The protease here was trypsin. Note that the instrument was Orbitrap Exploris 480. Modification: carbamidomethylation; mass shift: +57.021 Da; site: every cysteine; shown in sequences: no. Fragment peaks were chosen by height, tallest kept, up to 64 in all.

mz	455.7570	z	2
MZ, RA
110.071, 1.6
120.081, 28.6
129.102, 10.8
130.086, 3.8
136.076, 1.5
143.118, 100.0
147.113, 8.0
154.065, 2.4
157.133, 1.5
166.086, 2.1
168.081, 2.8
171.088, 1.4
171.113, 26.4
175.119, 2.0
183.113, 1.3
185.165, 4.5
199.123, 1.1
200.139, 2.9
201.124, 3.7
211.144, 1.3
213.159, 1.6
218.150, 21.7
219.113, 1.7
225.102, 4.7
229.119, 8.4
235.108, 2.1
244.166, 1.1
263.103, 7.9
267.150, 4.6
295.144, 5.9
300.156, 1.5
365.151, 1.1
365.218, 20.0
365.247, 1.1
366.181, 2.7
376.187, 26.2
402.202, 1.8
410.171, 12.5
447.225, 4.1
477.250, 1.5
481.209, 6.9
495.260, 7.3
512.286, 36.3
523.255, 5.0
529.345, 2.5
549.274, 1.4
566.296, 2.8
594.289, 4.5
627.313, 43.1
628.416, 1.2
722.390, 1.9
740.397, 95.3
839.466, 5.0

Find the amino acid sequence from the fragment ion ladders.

The uncharged mass of the precursor at m/z 455.7570 (2+) is 909.499 Da.

Reading from the C-terminal end, the y series starts at water plus a proton (19.018):
y1 147.113: +128.095 = K
y2 218.150: +71.037 = A
y3 365.218: +147.068 = F
y4 512.286: +147.068 = F
y5 627.313: +115.027 = D
y6 740.397: +113.084 = L/I
y7 839.466: +99.069 = V
End of the y ladder to MH+: 71.04 = A

The peptide that matches is AVLDFFAK, with a calculated mass of 909.496 Da. Telling L from I takes more than these masses.

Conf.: 99%
Peak identities: 120.081: imm(F); 129.102: y1-H2O; 130.086: y1-NH3; 143.118: a2; 147.113: y1; 171.113: b2; 185.165: internal VL-CO; 200.139: y2-H2O; 201.124: y2-NH3; 213.159: internal VL; 218.150: y2; 219.113: internal FA; 229.119: internal LD; 235.108: internal DF-CO; 263.103: internal DF; 267.150: internal FF-CO; 295.144: internal FF; 365.218: y3; 366.181: internal FFA; 376.187: internal LDF; 410.171: internal DFF; 481.209: internal DFFA; 495.260: y4-NH3; 512.286: y4; 523.255: internal LDFF; 627.313: y5; 722.390: y6-H2O; 740.397: y6; 839.466: y7